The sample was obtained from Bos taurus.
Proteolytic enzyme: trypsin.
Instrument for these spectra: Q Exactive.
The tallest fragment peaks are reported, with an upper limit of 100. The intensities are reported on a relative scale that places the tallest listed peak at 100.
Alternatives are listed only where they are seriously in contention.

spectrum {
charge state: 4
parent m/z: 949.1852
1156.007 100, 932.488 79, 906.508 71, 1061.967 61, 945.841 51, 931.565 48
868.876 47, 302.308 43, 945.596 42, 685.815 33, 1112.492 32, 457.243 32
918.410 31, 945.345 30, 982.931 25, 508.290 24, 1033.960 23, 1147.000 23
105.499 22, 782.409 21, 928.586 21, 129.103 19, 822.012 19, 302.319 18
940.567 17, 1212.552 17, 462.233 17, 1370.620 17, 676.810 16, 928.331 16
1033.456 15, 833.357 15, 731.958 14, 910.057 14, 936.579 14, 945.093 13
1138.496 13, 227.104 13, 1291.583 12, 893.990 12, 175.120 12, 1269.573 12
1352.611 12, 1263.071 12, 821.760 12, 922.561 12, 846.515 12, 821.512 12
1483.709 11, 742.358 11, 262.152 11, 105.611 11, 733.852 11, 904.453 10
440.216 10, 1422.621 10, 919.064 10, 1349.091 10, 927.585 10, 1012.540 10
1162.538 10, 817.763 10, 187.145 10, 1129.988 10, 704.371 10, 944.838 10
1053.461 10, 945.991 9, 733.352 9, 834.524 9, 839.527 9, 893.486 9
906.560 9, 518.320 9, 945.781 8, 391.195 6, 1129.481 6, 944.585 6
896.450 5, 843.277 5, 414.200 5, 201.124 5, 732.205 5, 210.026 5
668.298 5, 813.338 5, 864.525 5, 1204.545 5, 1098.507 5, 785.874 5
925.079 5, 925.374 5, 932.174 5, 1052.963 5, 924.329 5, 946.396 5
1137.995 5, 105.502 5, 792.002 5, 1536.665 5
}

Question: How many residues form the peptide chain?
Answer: The peptide has 36 residues.

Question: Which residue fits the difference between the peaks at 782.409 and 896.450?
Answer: They sit 114.041 apart, and that matches asparagine (N) (residue mass 114.043).

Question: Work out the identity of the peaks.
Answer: 175.120 -> y1+, 262.152 -> y2+, 391.195 -> y3+, 462.233 -> y4+, 704.371 -> y6+, 904.453 -> y8+, 1162.538 -> y10+, 1291.583 -> y11+, 1422.621 -> y12+, 1536.665 -> y13+, 833.357 -> y14++, 868.876 -> y15++, 918.410 -> y16++, 982.931 -> y17++, 1033.456 -> y18++, 1061.967 -> y19++, 1112.492 -> y20++, 1156.007 -> y21++, 1212.552 -> y22++, 1263.071 -> y23++, 1349.091 -> y25++, 457.243 -> b4+, 782.409 -> b7+, 896.450 -> b8+, 1269.573 -> b13+, 1370.620 -> b14+, 685.815 -> b14++, 1483.709 -> b15+, 742.358 -> b15++, 785.874 -> b16++, 1052.963 -> y19-H2O++, 1053.461 -> y19-NH3++, 1147.000 -> y21-H2O++, 440.216 -> b4-NH3+, 1352.611 -> b14-H2O+, 676.810 -> b14-H2O++, 733.352 -> b15-H2O++, 201.124 -> internal-IS, 227.104 -> internal-EP, 414.200 -> internal-VAEN, 733.852 -> b15-H2O++ iso1, 1033.960 -> y18++ iso1

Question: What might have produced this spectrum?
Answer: AKQEPEVNGGSGDTISTGTEVAENMEEEAENKAESR
Confidence: near certain

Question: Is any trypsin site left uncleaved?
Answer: Yes: after K2 and K32 (2 in all).